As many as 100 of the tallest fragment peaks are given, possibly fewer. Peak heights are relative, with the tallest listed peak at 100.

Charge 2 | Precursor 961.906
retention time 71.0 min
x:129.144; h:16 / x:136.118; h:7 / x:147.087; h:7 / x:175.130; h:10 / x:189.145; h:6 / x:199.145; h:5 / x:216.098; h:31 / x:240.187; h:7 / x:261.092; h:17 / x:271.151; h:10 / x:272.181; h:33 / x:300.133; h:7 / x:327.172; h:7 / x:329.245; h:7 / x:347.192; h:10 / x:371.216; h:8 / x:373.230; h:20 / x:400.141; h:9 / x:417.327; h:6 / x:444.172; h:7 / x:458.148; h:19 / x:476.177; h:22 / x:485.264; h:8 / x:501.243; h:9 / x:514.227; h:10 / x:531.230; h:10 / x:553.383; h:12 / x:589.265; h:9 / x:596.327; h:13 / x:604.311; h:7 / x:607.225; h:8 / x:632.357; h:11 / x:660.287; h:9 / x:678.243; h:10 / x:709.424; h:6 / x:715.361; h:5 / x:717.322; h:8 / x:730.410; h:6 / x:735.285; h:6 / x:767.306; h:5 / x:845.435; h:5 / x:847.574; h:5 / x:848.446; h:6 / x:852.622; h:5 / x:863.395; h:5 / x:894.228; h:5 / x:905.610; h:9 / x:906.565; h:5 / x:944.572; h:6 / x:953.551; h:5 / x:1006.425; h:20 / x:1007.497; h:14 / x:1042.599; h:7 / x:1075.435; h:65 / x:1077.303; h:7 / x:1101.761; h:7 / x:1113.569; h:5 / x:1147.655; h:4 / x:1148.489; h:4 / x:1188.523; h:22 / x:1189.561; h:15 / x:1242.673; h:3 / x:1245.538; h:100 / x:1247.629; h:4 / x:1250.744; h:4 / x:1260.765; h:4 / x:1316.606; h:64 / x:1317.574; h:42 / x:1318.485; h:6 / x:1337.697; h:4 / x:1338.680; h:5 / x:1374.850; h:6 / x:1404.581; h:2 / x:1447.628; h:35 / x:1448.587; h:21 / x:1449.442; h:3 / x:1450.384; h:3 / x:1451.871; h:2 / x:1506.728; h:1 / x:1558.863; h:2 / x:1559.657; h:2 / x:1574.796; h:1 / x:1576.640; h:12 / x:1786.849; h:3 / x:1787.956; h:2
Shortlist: no peptide assigned
Observed mass: 1921.797 Da

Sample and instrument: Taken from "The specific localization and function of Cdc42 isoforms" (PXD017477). The sample was taken from Homo sapiens. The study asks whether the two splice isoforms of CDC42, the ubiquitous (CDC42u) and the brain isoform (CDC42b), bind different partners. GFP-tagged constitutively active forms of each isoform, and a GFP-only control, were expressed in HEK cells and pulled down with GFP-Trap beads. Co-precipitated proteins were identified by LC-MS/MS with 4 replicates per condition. Sample details: strain: HEK; material: cell lysate; extract: GFP-Trap immunoprecipitation, on-bead trypsin/LysC digest; time: 2 days after transfection. Proteins were digested with trypsin. The instrument in this experiment was Orbitrap Fusion; ions were fragmented by HCD.